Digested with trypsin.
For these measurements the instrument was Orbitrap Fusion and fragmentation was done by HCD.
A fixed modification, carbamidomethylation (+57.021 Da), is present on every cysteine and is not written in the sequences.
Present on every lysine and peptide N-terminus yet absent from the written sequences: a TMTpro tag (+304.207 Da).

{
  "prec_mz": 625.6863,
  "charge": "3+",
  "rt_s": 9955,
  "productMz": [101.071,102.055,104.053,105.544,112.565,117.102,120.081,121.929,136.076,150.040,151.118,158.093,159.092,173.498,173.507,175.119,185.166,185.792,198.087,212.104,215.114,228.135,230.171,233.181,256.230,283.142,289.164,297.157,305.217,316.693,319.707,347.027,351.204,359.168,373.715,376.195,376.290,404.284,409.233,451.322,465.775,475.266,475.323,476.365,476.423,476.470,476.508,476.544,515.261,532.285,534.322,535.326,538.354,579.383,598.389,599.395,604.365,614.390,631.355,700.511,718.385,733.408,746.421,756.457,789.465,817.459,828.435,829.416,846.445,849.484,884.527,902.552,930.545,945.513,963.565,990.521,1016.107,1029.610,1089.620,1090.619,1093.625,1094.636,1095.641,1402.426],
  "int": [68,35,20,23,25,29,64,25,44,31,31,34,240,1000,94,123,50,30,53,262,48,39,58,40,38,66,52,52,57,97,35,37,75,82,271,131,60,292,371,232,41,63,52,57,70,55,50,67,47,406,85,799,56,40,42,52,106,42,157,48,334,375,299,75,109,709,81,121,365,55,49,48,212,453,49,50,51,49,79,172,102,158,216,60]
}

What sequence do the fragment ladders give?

Precursor: m/z 625.6863; charge: 3+; neutral mass: 1874.037 Da.

y series from the C-terminal end, starting value H2O + H+ (19.018):
y1 175.119: +156.101 = R
y 289.164: +114.045 = tentatively N, or G + G
y 376.195: +87.031 = S
y 475.266: +99.071 = V
y 532.285: +57.019 = G
y 631.355: +99.070 = V
y 718.385: +87.030 = S
y 846.445: +128.060 = Q
y 945.513: +99.068 = V
Delta mass, final y ion to intact peptide (MH+): 929.53 = an open gap

The b-ion series, read from the N-terminus, with a start of 1.007 (one proton):
b1 404.284: +403.277 = V with the terminal +304.21
b2 535.326: +131.042 = M
b4 746.421: +211.095 = a gap (could be N + P, in either order)
b5 817.459: +71.038 = A
b6 930.545: +113.086 = L/I
b7 1029.610: +99.065 = V

The steps fix VM{211.095}ALVQSVGVS{114.045}R, where a mass stands for residues that they leave open. Each L may be isoleucine.

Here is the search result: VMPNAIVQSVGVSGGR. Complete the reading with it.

PN accounts for the 211.095 gap (calc. 211.096).
GG accounts for the 114.045 gap (calc. 114.043).
Total: 1874.037 Da calculated, 1874.037 Da from the precursor.

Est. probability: 99%
Peak assignments: y1 at 175.12, y3 at 289.16, y4 at 376.20, y5 at 475.27, y6 at 532.29, y7 at 631.36, y8 at 718.39, y9 at 846.45, y10 at 945.51, b1 at 404.28, b2 at 535.33, b4 at 746.42, b5 at 817.46, b6 at 930.55, b7 at 1029.61, y1-NH3 at 158.09, y2-NH3 at 215.11, y4-NH3 at 359.17, y6-NH3 at 515.26, y9-H2O at 828.44, y9-NH3 at 829.42, a1 at 376.29, a5 at 789.47, a6 at 902.55, int. PN at 212.10, int. VQ at 228.14, int. PNA at 283.14, Q immonium at 101.07, M immonium at 104.05, intact tag at 305.22